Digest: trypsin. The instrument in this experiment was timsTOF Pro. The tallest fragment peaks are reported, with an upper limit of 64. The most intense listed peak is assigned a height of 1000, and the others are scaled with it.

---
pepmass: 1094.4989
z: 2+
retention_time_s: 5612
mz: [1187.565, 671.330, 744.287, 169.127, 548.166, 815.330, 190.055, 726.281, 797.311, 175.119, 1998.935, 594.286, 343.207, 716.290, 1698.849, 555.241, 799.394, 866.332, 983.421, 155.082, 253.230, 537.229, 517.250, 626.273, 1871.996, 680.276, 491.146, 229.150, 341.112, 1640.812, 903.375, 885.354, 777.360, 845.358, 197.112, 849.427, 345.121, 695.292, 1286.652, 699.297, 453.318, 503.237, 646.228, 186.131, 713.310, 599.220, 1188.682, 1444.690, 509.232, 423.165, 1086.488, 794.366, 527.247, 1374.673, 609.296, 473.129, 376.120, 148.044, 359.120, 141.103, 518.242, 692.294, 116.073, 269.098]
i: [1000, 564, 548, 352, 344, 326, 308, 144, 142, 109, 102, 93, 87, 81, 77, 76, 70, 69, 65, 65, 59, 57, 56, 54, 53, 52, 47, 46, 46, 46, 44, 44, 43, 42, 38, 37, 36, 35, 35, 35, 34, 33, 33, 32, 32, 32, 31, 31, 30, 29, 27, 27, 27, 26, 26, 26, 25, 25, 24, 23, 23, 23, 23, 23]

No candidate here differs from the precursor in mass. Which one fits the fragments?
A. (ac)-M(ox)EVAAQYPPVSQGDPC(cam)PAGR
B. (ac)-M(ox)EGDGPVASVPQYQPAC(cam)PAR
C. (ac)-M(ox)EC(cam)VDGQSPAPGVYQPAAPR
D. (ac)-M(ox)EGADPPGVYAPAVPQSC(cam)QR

Selected: B, (ac)-M(ox)EGDGPVASVPQYQPAC(cam)PAR.

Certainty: high
Peak annotations: [(175.119, "y1"), (343.207, "y3"), (503.237, "y4"), (671.330, "y6"), (799.394, "y7"), (1187.565, "y10"), (594.286, "y10^2"), (1286.652, "y11"), (1444.690, "y13"), (1640.812, "y15"), (849.427, "y16^2"), (1998.935, "y19"), (190.055, "b1"), (376.120, "b3"), (491.146, "b4"), (548.166, "b5"), (744.287, "b7"), (815.330, "b8"), (473.129, "b4-H2O"), (726.281, "b7-H2O"), (797.311, "b8-H2O"), (983.421, "b10-H2O"), (716.290, "a7"), (155.082, "GP internal"), (359.120, "EGDG internal")]